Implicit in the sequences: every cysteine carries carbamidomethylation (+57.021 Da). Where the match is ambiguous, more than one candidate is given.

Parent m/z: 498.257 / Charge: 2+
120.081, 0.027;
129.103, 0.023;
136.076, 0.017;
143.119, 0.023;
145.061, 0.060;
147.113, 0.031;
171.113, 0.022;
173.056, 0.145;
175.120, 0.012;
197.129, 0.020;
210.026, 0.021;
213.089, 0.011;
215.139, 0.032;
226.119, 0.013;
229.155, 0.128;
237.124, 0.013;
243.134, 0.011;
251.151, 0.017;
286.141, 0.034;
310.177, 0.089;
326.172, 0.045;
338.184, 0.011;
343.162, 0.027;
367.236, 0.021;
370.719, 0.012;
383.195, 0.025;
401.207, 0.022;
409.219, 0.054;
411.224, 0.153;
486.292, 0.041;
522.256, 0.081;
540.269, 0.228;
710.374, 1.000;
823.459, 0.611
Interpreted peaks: 710.37 = y6; 823.46 = y7; 540.27 = y4; 411.22 = y3; 173.06 = b1; 310.18 = y2; 522.26 = y4-H2O; 145.06 = a1; 286.14 = b2; 215.14 = internal LE-CO; 147.11 = y1; 343.16 = b3; 129.10 = y1-H2O; 143.12 = internal LG-CO; 401.21 = internal GLET; 171.11 = internal LG; 136.08 = Imm-Y; 243.13 = internal LE
Proposed peptide: [Carbamyl]-ELGLETYK
P(correct): 45%
Close rivals: [Carbamyl]-ELGIETYK - 45%

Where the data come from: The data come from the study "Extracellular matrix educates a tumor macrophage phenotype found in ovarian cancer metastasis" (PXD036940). Organism(s): Homo sapiens. Conditions of this sample: clinical group: ovarian cancer metastasis; extract: ECM enrichment, urea solubilization, trypsin digest. The proteins were cleaved with trypsin. Which instrument? Q Exactive.